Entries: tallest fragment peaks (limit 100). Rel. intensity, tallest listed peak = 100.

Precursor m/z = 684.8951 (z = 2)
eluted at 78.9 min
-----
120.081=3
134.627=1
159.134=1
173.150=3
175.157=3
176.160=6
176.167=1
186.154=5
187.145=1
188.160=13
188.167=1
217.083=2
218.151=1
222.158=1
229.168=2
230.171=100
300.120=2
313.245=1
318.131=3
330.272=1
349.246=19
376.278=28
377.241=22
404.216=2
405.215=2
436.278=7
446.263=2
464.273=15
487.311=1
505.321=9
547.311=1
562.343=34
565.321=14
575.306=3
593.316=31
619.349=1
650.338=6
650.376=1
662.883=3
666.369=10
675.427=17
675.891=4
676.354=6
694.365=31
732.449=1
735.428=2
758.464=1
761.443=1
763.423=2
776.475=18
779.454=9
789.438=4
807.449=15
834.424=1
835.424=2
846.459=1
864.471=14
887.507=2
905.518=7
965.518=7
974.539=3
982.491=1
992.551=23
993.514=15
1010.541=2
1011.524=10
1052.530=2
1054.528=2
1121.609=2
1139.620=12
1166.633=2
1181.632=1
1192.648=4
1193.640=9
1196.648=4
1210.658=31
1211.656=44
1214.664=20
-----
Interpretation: (tmt)-FSETLGEK(tmt), probability 99%
Share of listed intensity explained: 69%
Cleavages seen: 7 of 7
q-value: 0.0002
Organism: Desulfitobacterium hafniense
Fragment assignments:
230.171	whole tag
562.343	y3
694.365	b4
593.316	b3
376.278	y1
992.551	y7
377.241	b1
349.246	a1
776.475	y5
675.427	y4
464.273	b2
807.449	b5
993.514	b7
565.321	a3
864.471	b6
666.369	a4
779.454	a5
505.321	y2
965.518	a7
905.518	y6
436.278	a2
676.354	b4-H2O
789.438	b5-H2O
675.891	precursor-H2O++
318.131	SET internal
974.539	y7-H2O
120.081	imm. F
575.306	b3-H2O
217.083	SE internal
300.120	SET-H2O internal
446.263	b2-H2O
887.507	y6-H2O
758.464	y5-H2O
487.311	y2-H2O
846.459	b6-H2O

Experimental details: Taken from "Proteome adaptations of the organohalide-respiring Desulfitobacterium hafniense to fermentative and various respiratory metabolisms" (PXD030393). Taxonomy: Desulfitobacterium hafniense DCB-2. The sample: strain: DCB-2; material: cells; extract: OFF-Gel peptide fraction; fraction: 02. The proteins had been digested by trypsin. MS2 spectra: HCD, acquired on Orbitrap Fusion Lumos.